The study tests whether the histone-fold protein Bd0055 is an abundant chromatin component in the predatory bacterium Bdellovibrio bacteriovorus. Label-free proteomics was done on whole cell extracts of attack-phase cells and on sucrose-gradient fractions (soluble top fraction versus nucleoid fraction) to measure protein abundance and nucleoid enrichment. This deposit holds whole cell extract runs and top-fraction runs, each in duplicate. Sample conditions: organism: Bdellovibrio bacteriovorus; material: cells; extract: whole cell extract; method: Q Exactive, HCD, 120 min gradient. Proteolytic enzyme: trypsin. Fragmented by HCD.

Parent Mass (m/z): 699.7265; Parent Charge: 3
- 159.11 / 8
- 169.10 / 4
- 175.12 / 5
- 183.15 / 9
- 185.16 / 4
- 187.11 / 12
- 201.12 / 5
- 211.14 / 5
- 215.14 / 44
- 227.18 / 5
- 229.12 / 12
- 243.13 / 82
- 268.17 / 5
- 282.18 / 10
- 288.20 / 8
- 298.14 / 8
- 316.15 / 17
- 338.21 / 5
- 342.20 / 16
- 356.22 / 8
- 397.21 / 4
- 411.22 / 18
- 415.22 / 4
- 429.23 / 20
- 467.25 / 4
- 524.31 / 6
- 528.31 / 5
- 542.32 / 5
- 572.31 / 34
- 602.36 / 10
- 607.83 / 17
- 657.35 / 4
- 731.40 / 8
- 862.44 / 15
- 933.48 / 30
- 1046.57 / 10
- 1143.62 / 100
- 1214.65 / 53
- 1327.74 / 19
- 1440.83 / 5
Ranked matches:
#1 IEVSVELIAPIAMEK[+57.0215]ELR (medium)
Precursor neutral mass: 2096.158 Da
Annotation: 1143.62 -> y9, 243.13 -> b2, 1214.65 -> y10, 215.14 -> a2, 572.31 -> y9++, 933.48 -> y7, 429.23 -> b4, 1327.74 -> y11, 411.22 -> b4-H2O, 316.15 -> int. EVS, 607.83 -> y10++, 342.20 -> b3, 862.44 -> y6, 229.12 -> int. EV, 187.11 -> int. VS, 1046.57 -> y8, 602.36 -> y4, 282.18 -> int. IAP, 183.15 -> int. PI-CO, 288.20 -> y2, 159.11 -> int. VS-CO, 356.22 -> int. ELI, 298.14 -> int. EVS-H2O, 731.40 -> y5, 227.18 -> int. LI, 175.12 -> y1, 1440.83 -> y12, 211.14 -> int. PI, 201.12 -> int. EV-CO, 338.21 -> int. ELI-H2O, 528.31 -> b5, 169.10 -> int. AP, 467.25 -> y7++, 657.35 -> b6, 415.22 -> int. EVSV